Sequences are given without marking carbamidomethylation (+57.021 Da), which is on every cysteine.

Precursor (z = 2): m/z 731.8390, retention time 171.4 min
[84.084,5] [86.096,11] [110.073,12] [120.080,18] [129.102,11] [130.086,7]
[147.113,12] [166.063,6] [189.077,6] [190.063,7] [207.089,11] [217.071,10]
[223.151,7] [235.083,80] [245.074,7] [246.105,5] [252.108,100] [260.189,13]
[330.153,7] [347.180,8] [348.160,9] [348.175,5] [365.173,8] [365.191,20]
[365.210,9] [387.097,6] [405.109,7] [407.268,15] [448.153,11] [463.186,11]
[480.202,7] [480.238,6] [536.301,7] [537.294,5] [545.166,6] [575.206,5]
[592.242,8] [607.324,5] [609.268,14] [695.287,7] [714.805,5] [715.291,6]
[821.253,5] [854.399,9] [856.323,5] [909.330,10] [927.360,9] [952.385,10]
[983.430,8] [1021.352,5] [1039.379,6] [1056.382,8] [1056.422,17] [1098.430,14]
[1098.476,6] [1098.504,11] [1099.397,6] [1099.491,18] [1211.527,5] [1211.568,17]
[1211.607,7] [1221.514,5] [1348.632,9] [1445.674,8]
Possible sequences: {"NHIDECSAEFLK": "low, 50%", "NHIDECSAEFIK": "low, 50%"}
These differ only by I and L, which have the same mass.
Precursor neutral mass: 1461.663 Da
Ion assignments, assuming the first:
m/z 252.108: b2
m/z 235.083: b2-NH3
m/z 365.191: b3
m/z 120.080: immonium F
m/z 1211.568: y10
m/z 1056.422: b9
m/z 407.268: y3
m/z 609.268: b5
m/z 260.189: y2
m/z 110.073: immonium H
m/z 147.113: y1
m/z 448.153: int ECSA
m/z 86.096: immonium L/I
m/z 129.102: y1-H2O
m/z 463.186: b4-NH3
m/z 909.330: b8-H2O
m/z 854.399: y7
m/z 348.160: b3-NH3
m/z 1348.632: y11
m/z 927.360: b8
m/z 592.242: b5-NH3
m/z 347.180: b3-H2O
m/z 983.430: y8
m/z 130.086: y1-NH3
m/z 405.109: int DEC
m/z 536.301: y4
m/z 245.074: int DE
m/z 1039.379: b9-NH3
m/z 1098.476: y9
m/z 480.238: b4
m/z 387.097: int DEC-H2O
m/z 84.084: immonium K-NH3
m/z 856.323: b7
m/z 607.324: y5

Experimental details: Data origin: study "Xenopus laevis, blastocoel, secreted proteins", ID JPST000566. The sample material stems from Xenopus laevis. Proteome analysis of blastocoel fluid from Xenopus laevis embryos to identify secreted proteins, using sensitive nanoLC-MS/MS with miniaturized spray columns. The proteins were cleaved with trypsin.